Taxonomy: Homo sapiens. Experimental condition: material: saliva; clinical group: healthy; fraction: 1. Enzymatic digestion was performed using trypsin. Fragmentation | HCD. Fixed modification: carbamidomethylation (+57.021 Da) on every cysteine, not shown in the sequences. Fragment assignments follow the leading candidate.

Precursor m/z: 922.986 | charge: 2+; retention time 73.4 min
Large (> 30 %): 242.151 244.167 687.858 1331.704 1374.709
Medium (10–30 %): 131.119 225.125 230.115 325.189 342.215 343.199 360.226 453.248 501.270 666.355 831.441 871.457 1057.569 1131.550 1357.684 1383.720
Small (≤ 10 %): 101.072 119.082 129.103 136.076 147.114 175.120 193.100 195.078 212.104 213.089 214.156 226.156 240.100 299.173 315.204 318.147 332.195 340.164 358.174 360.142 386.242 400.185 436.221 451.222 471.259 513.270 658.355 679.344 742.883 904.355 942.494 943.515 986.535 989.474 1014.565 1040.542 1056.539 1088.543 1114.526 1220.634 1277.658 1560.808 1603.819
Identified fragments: 147.114 (y(1) +K), 244.167 (y(2) +P), 315.204 (y(3) +A), 386.242 (y(4) +A), 501.270 (y(5) +D), 658.355 (y(6) +R(cit)), 986.535 (y(9) +NTL), 1057.569 (y(10) +A), 1220.634 (y(11) +Y), 1277.658 (y(12) +G), 1374.709 (y(13) +P), 687.858 (y(13)²⁺), 1603.819 (y(15) +TQ), 242.151 (b(2) +IQ), 343.199 (b(3) +T), 471.259 (b(4) +Q), 129.103 (y(1)-H2O), 226.156 (y(2)-H2O), 1040.542 (y(10)-NH3), 1357.684 (y(13)-NH3), 679.344 (y(13)-NH3²⁺), 742.883 (y(14)-H2O²⁺), 225.125 (b(2)-NH3), 325.189 (b(3)-H2O), 453.248 (b(4)-H2O), 214.156 (a(2)), 212.104 (internal QT-H2O), 230.115 (internal QT), 318.147 (internal PGY), 340.164 (internal QTQ-H2O), 358.174 (internal QTQ), 101.072 (immonium Q), 136.076 (immonium Y)
Rank 1: IQTQPGYANTLR(cit)DAAPK (confidence 0.70); IQTQPGYAN(deam)TLRDAAPK (confidence 0.30)
Same sequence; the site is what is uncertain.
Species: Homo sapiens | Measured neutral mass: 1843.957 Da